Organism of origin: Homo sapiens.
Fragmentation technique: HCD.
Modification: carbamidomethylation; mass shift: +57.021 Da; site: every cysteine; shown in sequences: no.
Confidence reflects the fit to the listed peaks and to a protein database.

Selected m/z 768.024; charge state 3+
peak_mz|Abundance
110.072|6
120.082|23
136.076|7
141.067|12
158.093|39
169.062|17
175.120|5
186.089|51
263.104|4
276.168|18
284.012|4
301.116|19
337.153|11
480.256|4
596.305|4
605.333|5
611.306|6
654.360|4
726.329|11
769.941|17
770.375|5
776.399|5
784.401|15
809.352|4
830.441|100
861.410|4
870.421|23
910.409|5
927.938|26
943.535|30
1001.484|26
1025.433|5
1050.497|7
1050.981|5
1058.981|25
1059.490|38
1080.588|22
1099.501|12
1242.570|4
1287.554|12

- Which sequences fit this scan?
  {"NADFDGDEMNLHLPQSLETR": "almost certain"}

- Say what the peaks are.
  830.441 (y7); 186.089 (b2); 158.093 (a2); 1059.490 (y18(2+) isotope); 943.535 (y8); 927.938 (y16(2+)); 1001.484 (y17(2+)); 1058.981 (y18(2+)); 870.421 (y15(2+)); 120.082 (imm. F); 1080.588 (y9); 301.116 (b3); 276.168 (y2); 169.062 (b2-NH3); 784.401 (y13(2+)); 110.072 (imm. H); 605.333 (y5); 175.120 (y1); 263.104 (int(DF)); 654.360 (y11(2+))

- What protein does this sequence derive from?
  DNA-directed RNA polymerase II subunit RPB1 (POLR2A, P24928), residues 493 to 512.

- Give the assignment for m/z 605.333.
  m/z 605.333 is due to y5, that is, the last 5 residues (SLETR), charge 1+.

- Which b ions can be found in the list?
  b2 and b3.

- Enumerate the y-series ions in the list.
  y1, y2, y5, y7, y8, y9, y11, y13, y15, y16, y17 and y18.